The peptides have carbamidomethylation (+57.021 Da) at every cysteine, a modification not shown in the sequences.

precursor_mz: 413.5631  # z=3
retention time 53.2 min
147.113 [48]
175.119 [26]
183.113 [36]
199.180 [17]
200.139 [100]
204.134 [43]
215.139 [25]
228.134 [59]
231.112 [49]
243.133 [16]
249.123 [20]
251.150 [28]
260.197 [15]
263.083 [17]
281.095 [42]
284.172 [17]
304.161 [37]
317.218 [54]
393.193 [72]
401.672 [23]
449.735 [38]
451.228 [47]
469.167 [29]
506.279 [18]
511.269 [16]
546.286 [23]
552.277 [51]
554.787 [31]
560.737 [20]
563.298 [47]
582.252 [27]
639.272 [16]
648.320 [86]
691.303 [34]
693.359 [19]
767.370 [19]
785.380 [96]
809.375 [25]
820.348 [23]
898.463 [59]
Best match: INILHSEDLGK
Certainty: almost certain
Share of listed intensity explained: 56% | From protein: SUMO-activating enzyme subunit 2 (UBA2, Q9UBT2) | Organism: Homo sapiens | Order not shown by the fragments: S6-D8
Peaks accounted for: 147.113: y_1, 204.134: y_2, 317.218: y_3, 648.320: y_6, 785.380: y_7, 393.193: y_7^2, 898.463: y_8, 449.735: y_8^2, 506.279: y_9^2, 563.298: y_10^2, 228.134: b_2, 767.370: y_7-H2O, 554.787: y_10-NH3^2, 200.139: a_2, 251.150: int(LH), 469.167: int(HSED)

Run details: Sample from Homo sapiens. Conditions of this sample: strain: NB4; material: cells; medium: RPMI-1640; method: label-free nanoLC-MS/MS, Q Exactive, Top10 HCD. Which fragmentation method? HCD.